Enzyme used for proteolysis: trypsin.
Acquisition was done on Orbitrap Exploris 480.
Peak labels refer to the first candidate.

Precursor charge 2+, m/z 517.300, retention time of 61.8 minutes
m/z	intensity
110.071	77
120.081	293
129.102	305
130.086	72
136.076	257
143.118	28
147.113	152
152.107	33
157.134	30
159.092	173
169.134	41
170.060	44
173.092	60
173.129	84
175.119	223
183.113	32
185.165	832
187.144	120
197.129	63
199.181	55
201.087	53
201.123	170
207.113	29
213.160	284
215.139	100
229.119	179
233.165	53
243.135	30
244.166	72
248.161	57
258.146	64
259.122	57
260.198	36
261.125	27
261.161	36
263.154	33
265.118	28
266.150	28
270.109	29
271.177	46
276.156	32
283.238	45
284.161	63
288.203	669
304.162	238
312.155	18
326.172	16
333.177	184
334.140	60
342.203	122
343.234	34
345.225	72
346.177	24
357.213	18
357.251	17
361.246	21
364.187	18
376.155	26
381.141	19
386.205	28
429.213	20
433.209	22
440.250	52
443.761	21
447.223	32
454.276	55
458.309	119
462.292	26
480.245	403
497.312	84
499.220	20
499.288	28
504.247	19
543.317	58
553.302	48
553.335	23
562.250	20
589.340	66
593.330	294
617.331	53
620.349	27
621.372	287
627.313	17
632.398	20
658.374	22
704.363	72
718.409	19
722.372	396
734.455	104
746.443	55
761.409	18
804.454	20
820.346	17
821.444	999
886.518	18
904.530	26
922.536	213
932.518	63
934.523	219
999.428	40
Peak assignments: y1 +K at 147.11 | y2 +E at 276.16 | y3 +G at 333.18 | y4 +F at 480.25 | y5 +I at 593.33 | y6 +E at 722.37 | y7 +V at 821.44 | y8 +I at 934.52 | b2 +VI at 213.16 | y1-H2O at 129.10 | y1-NH3 at 130.09 | y2-H2O at 258.15 | y6-H2O at 704.36 | a2 at 185.17 | internal VE-CO at 201.12 | internal EI-CO at 215.14 | internal VE at 229.12 | internal IF-CO at 233.17 | internal EI at 243.14 | internal IF at 261.16 | internal FGE at 334.14 | internal IVE at 342.20 | internal EIFG at 447.22 | imm. F at 120.08
Sequence: VIVEIFGEK
Certainty: near certain
Next best: none
PTMs: none
Elemental formula: C49H80N10O14
Calculated mass: 1032.5855 Da
Bond coverage: 8 of 8
Observed mass: 1032.585 Da